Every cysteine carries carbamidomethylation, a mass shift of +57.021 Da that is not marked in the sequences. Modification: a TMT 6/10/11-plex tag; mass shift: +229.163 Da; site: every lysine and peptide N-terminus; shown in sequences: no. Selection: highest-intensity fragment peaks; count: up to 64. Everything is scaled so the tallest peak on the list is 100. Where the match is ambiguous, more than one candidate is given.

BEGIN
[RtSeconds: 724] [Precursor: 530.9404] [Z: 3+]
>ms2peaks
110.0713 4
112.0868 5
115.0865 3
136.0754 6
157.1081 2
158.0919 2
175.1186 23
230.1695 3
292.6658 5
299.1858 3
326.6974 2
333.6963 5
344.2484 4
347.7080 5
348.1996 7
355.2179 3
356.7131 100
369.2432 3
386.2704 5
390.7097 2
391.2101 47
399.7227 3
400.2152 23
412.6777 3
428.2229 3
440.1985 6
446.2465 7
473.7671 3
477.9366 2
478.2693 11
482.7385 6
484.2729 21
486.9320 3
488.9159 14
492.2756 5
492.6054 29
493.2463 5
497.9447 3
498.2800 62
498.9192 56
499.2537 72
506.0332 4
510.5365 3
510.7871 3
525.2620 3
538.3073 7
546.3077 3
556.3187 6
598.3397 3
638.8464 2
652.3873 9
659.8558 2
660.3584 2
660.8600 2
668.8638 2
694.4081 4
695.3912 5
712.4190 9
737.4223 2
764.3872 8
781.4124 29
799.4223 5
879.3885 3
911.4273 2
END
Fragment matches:
175.1186,y(1)+
712.4190,y(6)+
356.7131,y(6)++
386.2704,b(1)+
299.1858,b(3)++
879.3885,b(5)+
440.1985,b(5)++
157.1081,y(1)-H2O+
158.0919,y(1)-NH3+
598.3397,y(5)-NH3+
695.3912,y(6)-NH3+
348.1996,y(6)-NH3++
333.6963,b(4)-H3PO4++
781.4124,b(5)-H3PO4+
391.2101,b(5)-H3PO4++
659.8558,b(10)-H3PO4++
498.2800,prec-H3PO4+++
525.2620,prec-NH3+++
538.3073,int(PGLNR)
112.0868,Imm-R-NH3
230.1695,cleaved tag
660.3584,b(10)-H3PO4++ isotope
660.8600,b(10)-H3PO4++ 2nd isotope
Potential peptides:
#1 RPNS(+79.97)DPGLNRR: 0.99
PTMs: phosphorylation on S4 | Calculated mass: 1589.7990 Da | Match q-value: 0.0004 | Source protein: GTPase-activating protein and VPS9 domain-containing protein 1 (gapvd1, A0A8M3B237) | Residues: 933-943 | Order not shown by the fragments: P2-N3, S4-D5, P6-R10

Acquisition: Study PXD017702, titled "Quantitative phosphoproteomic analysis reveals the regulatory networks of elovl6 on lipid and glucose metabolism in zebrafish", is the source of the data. The sample was sourced from Danio rerio. The study asks how loss of the fatty acid elongase elovl6 rewires lipid and glucose metabolism in zebrafish liver. Livers of wild-type and elovl6 knockout fish (three fish pooled per sample, three samples per genotype) were analysed by transcriptomics, TMT proteomics and TMT phosphoproteomics. These runs are high-pH fractions of one TMT-labelled, phosphopeptide-enriched pool holding both genotypes. Liver lysis in 8 M urea, trypsin digestion, TMT labelling and pooling, high-pH reverse-phase fractionation into 6 fractions, IMAC phosphopeptide enrichment; nanoLC (EASY-nLC 1000) Q Exactive Plus DDA, HCD. Conditions of this sample: material: liver; extract: IMAC phosphopeptide enrichment; tmt mix: wild type and elovl6 knockout livers. Protein digestion was performed with trypsin. Mass spectrometer: Q Exactive Plus. Fragmentation method: HCD.